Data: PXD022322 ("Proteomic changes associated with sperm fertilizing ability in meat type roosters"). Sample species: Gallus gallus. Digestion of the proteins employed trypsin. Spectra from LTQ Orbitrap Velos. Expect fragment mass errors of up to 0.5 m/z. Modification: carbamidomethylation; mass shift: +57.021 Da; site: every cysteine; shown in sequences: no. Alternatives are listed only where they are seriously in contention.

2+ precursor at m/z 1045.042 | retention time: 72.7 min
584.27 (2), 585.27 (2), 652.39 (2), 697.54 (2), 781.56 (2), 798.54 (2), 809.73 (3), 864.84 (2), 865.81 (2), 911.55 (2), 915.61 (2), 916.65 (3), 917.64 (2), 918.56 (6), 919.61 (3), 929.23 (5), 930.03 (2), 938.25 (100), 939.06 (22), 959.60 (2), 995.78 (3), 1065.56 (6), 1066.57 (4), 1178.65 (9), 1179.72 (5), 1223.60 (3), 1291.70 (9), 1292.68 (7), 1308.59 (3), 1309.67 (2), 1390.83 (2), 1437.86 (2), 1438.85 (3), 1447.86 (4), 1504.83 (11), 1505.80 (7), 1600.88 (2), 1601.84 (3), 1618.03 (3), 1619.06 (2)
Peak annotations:
585.27 → b_5
652.39 → y_5
781.56 → y_6
798.54 → b_8
911.55 → b_9
918.56 → y_7
919.61 → y_7 isotope
938.25 → y_16^2
995.78 → y_17^2
1065.56 → y_8
1066.57 → y_8 isotope
1178.65 → y_9
1179.72 → y_9 isotope
1291.70 → y_10
1292.68 → y_10 isotope
1308.59 → b_12
1309.67 → b_12 isotope
1390.83 → y_11
1437.86 → b_13
1438.85 → b_13 isotope
1447.86 → y_12
1504.83 → y_13
1505.80 → y_13 isotope
1600.88 → y_14-17
1618.03 → y_14
1619.06 → y_14 isotope
Best match: VDPCIGGVILFHETLYQK
Posterior probability: 99%
Modifications: only the fixed ones
Chemical formula: C96H149N23O27S
Calculated monoisotopic mass: 2088.0714 Da
Matched intensity: 79%
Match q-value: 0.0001
Stretches of unproven order: P3-C4, T14-K18